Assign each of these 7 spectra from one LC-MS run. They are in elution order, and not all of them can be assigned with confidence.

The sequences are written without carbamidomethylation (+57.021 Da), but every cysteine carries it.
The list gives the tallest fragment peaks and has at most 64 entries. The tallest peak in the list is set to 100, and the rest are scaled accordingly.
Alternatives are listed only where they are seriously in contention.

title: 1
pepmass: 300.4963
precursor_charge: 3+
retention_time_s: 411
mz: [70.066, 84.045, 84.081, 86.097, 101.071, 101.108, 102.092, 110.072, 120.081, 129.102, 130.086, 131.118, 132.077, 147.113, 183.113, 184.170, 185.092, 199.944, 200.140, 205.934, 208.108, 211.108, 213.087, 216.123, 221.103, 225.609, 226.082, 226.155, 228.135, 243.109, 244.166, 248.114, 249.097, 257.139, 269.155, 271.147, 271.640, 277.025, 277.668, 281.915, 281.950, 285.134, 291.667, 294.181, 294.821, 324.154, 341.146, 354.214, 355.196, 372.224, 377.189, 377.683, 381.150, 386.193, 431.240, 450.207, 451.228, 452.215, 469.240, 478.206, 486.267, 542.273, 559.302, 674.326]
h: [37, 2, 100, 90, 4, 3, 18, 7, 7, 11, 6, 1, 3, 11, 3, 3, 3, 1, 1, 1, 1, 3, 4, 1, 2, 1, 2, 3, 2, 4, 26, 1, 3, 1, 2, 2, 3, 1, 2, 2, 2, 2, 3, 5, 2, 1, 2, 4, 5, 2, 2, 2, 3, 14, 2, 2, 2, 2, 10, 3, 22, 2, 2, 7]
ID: KPDQHFK (very strong)
Monoisotopic mass: 898.4661 Da
Annotation: y(1) at 147.11, y(2) at 294.18, y(3) at 431.24, y(3)²⁺ at 216.12, y(4) at 559.30, y(5) at 674.33, y(6)²⁺ at 386.19, b(2) at 226.16, b(4) at 469.24, b(6)²⁺ at 377.19, y(1)-H2O at 129.10, y(1)-NH3 at 130.09, y(4)-NH3 at 542.27, y(4)-NH3²⁺ at 271.64, y(6)-NH3²⁺ at 377.68, b(3)-NH3 at 324.15, b(4)-H2O at 451.23, b(4)-NH3 at 452.22, a(1) at 101.11, prec-NH3³⁺ at 294.82, PDQ internal at 341.15, DQH internal at 381.15, PDQH internal at 478.21, imm P at 70.07, imm Q-NH3 at 84.05, imm K-NH3 at 84.08, imm Q at 101.07, imm H at 110.07, imm F at 120.08

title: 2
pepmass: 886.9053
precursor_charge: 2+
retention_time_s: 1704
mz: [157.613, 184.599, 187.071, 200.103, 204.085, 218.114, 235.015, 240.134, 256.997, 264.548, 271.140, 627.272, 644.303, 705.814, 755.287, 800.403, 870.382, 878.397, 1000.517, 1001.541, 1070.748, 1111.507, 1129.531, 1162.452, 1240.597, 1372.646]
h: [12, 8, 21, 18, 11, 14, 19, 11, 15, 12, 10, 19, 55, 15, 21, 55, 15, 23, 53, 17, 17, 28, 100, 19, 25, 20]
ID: EGVDDQESLRPSNQQA (strong)
Monoisotopic mass: 1771.7973 Da
Annotation: y(2) at 218.11, y(6) at 644.30, y(7) at 800.40, y(9) at 1000.52, y(12) at 1372.65, b(2) at 187.07, y(2)-H2O at 200.10, y(6)-NH3 at 627.27, y(11)-NH3 at 1240.60, b(7)-H2O at 755.29, b(10)-H2O at 1111.51, b(13)-NH3²⁺ at 705.81, prec-NH3²⁺ at 878.40

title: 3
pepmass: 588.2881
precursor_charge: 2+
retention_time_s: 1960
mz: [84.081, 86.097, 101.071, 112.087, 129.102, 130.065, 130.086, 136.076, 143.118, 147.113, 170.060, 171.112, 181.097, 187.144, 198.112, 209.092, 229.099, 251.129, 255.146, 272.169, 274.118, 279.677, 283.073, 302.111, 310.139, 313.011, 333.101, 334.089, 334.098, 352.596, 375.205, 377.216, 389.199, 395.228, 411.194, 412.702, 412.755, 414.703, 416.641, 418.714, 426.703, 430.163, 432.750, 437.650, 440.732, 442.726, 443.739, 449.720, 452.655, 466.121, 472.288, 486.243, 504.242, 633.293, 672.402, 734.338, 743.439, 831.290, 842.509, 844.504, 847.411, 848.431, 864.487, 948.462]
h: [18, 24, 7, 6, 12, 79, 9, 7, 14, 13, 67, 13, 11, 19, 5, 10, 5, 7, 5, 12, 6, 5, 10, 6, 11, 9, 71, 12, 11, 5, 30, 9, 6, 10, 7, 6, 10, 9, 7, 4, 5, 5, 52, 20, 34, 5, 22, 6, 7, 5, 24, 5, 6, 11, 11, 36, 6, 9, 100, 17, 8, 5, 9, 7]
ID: EPTLTEEPMK via the M+1 peak (very strong)
Monoisotopic mass: 1173.5587 Da
Annotation: y(1) at 147.11, y(3) at 375.21, y(4) at 504.24, y(5) at 633.29, y(6) at 734.34, y(7) at 847.41, y(8) at 948.46, y(1)-H2O at 129.10, y(1)-NH3 at 130.09, y(4)-H2O at 486.24, b(2)-H2O at 209.09, b(3)-H2O at 310.14, imm K-NH3 at 84.08, imm L/I at 86.10

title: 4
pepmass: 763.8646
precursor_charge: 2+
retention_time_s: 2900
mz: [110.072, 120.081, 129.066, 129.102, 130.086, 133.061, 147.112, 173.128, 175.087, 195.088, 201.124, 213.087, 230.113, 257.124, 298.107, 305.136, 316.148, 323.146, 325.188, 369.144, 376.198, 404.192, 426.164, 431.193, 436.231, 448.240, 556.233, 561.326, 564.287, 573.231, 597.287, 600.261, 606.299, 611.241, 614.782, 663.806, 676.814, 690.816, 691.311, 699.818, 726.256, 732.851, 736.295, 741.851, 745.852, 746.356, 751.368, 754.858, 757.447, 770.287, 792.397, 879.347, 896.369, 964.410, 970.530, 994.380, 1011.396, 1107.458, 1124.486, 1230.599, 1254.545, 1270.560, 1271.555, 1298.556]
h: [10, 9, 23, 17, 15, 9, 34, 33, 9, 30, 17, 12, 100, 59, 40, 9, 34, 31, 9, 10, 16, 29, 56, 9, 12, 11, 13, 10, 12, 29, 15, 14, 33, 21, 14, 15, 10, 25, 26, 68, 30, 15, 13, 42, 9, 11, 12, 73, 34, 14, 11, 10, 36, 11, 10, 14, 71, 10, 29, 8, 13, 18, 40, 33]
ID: SLDLSTDPVLATEK, carrying a calcium ion in place of two protons (+37.947 Da) at an undetermined site (weak)
Annotation: y(1) at 147.11, y(4) at 448.24, y(5) at 561.33, y(7) at 757.45, y(11)²⁺ at 606.30, y(12)²⁺ at 663.81, b(2) at 201.12, b(3) at 316.15, b(7) at 770.29, y(1)-H2O at 129.10, y(1)-NH3 at 130.09, y(11)-H2O²⁺ at 597.29, a(2) at 173.13, prec-H2O²⁺ at 754.86

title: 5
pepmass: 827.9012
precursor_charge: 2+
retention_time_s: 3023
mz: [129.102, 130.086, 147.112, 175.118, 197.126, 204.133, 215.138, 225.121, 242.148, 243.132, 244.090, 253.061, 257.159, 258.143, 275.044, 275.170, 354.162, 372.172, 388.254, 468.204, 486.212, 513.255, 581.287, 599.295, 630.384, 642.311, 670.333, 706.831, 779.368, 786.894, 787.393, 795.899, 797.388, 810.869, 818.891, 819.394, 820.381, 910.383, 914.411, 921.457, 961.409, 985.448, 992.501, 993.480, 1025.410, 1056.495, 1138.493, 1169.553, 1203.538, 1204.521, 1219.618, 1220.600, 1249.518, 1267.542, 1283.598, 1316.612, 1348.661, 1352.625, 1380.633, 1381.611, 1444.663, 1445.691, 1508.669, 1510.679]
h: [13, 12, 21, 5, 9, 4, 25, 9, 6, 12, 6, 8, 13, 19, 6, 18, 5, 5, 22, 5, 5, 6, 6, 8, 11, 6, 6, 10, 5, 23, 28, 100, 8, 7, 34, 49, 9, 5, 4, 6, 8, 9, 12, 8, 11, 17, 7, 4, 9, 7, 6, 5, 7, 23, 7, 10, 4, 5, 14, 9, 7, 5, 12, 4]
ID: ELENLAAM[Oxidation]DLELQK, carrying a sodium ion in place of a proton (+21.982 Da) at an undetermined site (strong)
Annotation: y(1) at 147.11, y(2) at 275.17, y(3) at 388.25, y(5) at 630.38, y(7) at 914.41, y(8) at 985.45, y(9) at 1056.50, y(10) at 1169.55, y(11) at 1283.60, y(11)²⁺ at 642.31, y(12)²⁺ at 706.83, b(2) at 243.13, b(3) at 372.17, b(4) at 486.21, b(5) at 599.30, b(6) at 670.33, b(9) at 1025.41, b(10) at 1138.49, b(11) at 1267.54, b(12) at 1380.63, b(13) at 1508.67, y(1)-H2O at 129.10, y(1)-NH3 at 130.09, y(2)-H2O at 257.16, y(2)-NH3 at 258.14, y(8)-CH4SO at 921.46, y(11)-CH4SO at 1219.62, y(12)-CH4SO at 1348.66, b(2)-H2O at 225.12, b(3)-H2O at 354.16, b(4)-H2O at 468.20, b(5)-H2O at 581.29, b(9)-CH4SO at 961.41, b(11)-CH4SO at 1203.54, b(11)-H2O at 1249.52, b(12)-CH4SO at 1316.61, a(2) at 215.14, a(12) at 1352.63, prec-CH4SO²⁺ at 795.90, prec-H2O²⁺ at 818.89, prec-NH3²⁺ at 819.39, LQ internal at 242.15, EN internal at 244.09

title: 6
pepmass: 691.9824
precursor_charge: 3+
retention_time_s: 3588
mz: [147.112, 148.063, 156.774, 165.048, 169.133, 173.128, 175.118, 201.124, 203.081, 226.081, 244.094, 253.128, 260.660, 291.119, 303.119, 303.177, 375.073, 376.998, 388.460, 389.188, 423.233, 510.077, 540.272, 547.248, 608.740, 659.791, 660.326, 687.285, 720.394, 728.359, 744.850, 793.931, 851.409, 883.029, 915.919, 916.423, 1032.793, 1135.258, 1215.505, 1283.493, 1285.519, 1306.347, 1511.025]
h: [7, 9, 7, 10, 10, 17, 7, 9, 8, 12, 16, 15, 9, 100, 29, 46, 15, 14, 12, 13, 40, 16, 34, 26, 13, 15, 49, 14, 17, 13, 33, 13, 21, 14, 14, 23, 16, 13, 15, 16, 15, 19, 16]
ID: ENENVINEYSSILEDQR and a sodium ion in place of a proton (+21.982 Da), position not fixed by the fragments (weak)
Annotation: y(1) at 175.12, y(2) at 303.18, y(4) at 547.25, y(5) at 660.33, y(12)²⁺ at 744.85, y(14)²⁺ at 851.41, y(15)²⁺ at 915.92, b(2) at 244.09, b(2)-H2O at 226.08, b(11)-H2O at 1283.49, y(15)²⁺ iso1 at 916.42

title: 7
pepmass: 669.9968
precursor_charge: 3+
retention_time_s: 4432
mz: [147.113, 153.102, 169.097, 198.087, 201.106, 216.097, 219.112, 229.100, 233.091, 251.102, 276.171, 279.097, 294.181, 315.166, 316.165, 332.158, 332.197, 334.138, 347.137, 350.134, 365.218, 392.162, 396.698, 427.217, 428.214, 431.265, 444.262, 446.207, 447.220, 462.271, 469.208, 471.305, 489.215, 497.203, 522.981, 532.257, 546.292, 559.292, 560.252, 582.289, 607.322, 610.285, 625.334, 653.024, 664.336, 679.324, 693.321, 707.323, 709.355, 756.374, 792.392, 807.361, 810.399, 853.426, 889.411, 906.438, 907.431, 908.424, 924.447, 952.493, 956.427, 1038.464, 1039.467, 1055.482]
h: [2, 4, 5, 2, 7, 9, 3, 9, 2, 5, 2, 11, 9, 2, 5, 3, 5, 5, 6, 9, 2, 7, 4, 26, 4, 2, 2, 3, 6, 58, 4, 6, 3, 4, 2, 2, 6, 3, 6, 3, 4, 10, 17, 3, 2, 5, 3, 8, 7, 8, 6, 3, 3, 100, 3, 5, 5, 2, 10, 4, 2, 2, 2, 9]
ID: YDAFLVTNMVPMYPAFK via the M+1 peak (very strong)
Monoisotopic mass: 2005.9682 Da
Annotation: y(1) at 147.11, y(2) at 294.18, y(3) at 365.22, y(4) at 462.27, y(5) at 625.33, y(6) at 756.37, y(7) at 853.43, y(7)²⁺ at 427.22, y(8) at 952.49, b(2) at 279.10, b(3) at 350.13, b(4) at 497.20, b(5) at 610.29, b(6) at 709.36, b(7) at 810.40, b(8) at 924.45, b(9) at 1055.48, y(2)-H2O at 276.17, y(4)-H2O at 444.26, b(7)-H2O at 792.39, b(8)-H2O at 906.44, b(9)-NH3 at 1038.46, a(2) at 251.10, a(4) at 469.21, a(5) at 582.29, PA internal at 169.10, TN-H2O internal at 198.09, PM-CO internal at 201.11, TN internal at 216.10, AF internal at 219.11, PM internal at 229.10, VTN internal at 315.17, PAF internal at 316.17, YPA internal at 332.16, AFL internal at 332.20, DAF internal at 334.14, TNM internal at 347.14, PMY internal at 392.16, AFLV internal at 431.27, VTNM internal at 446.21, DAFL internal at 447.22, PMYP internal at 489.22, PMYPA internal at 560.25, PMYPAF internal at 707.32, b(9)-NH3 iso1 at 1039.47

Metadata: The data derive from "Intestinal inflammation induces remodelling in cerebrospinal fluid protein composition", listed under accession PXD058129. Source species: Mus musculus. Digestion of the proteins employed trypsin. Run on Q Exactive.